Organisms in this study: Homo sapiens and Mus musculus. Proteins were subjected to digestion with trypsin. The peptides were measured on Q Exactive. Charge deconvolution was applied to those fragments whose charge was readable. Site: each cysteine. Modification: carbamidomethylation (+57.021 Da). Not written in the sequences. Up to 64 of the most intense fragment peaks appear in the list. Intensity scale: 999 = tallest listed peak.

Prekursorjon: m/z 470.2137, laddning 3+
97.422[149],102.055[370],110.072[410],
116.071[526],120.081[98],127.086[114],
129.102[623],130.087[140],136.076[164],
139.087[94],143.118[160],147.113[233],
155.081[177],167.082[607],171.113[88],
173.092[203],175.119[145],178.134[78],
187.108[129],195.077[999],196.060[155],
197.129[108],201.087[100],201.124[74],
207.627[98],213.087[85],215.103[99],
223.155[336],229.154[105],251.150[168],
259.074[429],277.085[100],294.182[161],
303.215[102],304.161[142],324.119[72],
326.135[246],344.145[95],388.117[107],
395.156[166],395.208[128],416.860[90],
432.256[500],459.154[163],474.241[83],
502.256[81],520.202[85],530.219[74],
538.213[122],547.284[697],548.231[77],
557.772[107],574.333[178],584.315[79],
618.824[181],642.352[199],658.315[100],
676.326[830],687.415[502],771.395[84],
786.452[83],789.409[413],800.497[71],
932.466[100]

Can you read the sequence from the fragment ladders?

The 3+ precursor ion, m/z 470.2137, has neutral mass 1407.619 Da.

y series, C-terminal end first, starting from the mass of water plus a proton (19.018):
y1 147.113: +128.095 = K
y2 303.215: +156.102 = R
y3 432.256: +129.041 = E
y4 547.284: +115.028 = D
y5 676.326: +129.042 = E
y6 789.409: +113.083 = L/I
y7 932.466: +143.057 = E(+14.02)
The whole peptide (MH+) lies 476.16 above the last y ion, matching unidentified residues

Reading, N- to C-terminus: {476.16}E[+14.0157]LEDERK (unresolved stretches are given as masses). Leu and Ile weigh the same, so both are written L.

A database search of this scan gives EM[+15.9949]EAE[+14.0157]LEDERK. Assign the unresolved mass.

- EM[+15.9949]EA: calculated 476.158, observed 476.16
Whole peptide: calculated 1407.619 Da, measured 1407.619.

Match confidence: highly likely
Assignments:
102.055	a1
129.102	y1-H2O
130.087	y1-NH3
147.113	y1
207.627	y3-H2O²⁺
213.087	b2-CH4SO
259.074	b2-H2O
277.085	b2
303.215	y2
326.135	EAE[+14.0157]-H2O internal
344.145	EAE[+14.0157] internal
388.117	b3-H2O
395.208	y6²⁺
432.256	y3
459.154	b4-H2O
502.256	y8²⁺
530.219	EDER internal
547.284	y4
557.772	y9-H2O²⁺
658.315	y5-H2O
676.326	y5
771.395	y6-H2O
789.409	y6
932.466	y7